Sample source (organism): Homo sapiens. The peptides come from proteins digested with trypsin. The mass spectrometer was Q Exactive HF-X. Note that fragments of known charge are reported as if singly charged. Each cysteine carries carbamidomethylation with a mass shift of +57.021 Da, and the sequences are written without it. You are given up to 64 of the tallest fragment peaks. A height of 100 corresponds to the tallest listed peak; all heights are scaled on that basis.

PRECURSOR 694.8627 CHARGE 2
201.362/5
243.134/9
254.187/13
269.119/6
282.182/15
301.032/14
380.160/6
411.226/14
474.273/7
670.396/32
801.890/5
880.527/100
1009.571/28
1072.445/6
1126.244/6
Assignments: y4 (474.273), y6 +PV (670.396), y8 +PL (880.527), y9 +E (1009.571), b3 +S(ph)VI (380.160), b3-H3PO4 (282.182), b4-H3PO4 (411.226), internal IE (243.134)
Proposed sequence: S(ph)VIEPLPVTPTR - 90%
Mods: phosphorylation on S1
Explained intensity: 79%
Cleavages seen: 4 of 11
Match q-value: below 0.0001
Source protein: Serine/threonine-protein kinase PAK 1 (PAK1, Q13153)
Residues: 204-215
Protein's organism: Homo sapiens
Stretches of unproven order: S1-I3, P5-L6, P7-V8, T9-R12